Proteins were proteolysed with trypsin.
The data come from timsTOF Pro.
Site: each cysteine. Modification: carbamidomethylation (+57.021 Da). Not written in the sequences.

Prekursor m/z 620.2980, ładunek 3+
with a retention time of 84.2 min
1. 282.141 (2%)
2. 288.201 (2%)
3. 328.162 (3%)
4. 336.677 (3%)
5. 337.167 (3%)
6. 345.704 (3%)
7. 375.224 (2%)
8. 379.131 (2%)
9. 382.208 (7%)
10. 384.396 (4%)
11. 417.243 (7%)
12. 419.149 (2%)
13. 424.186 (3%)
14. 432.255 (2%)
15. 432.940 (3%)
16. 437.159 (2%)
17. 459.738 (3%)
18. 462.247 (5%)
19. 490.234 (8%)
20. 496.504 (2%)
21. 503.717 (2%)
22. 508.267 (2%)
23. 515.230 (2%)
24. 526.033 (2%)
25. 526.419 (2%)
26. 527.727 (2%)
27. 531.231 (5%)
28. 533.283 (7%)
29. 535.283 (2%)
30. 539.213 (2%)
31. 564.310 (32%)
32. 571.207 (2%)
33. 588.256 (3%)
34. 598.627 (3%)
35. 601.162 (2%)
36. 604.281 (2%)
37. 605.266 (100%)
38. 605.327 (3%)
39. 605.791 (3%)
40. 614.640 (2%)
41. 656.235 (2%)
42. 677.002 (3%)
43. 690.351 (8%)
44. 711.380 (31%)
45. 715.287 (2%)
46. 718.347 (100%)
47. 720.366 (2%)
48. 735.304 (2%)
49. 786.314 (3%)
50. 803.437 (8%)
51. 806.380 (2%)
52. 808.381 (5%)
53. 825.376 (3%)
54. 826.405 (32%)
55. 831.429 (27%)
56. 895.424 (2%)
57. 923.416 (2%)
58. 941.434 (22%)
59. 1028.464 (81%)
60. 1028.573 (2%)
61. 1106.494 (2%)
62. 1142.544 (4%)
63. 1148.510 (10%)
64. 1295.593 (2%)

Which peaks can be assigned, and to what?
| m/z | ion |
|---|---|
| 288.201 | y2 |
| 417.243 | y3 |
| 564.310 | y4 |
| 711.380 | y5 |
| 826.405 | y6 |
| 941.434 | y7 |
| 1028.464 | y8 |
| 490.234 | b4 |
| 605.266 | b5 |
| 718.347 | b6 |
| 831.429 | b7 |
| 459.738 | b8²⁺ |
| 1148.510 | b10 |
| 1295.593 | b11 |
| 923.416 | y7-H2O |
| 462.247 | a4 |
| 690.351 | a6 |
| 803.437 | a7 |
| 424.186 | FFE internal |
| 539.213 | DFFE internal |

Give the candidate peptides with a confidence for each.
#1 GRFEDIISDDFFEIR (0.99)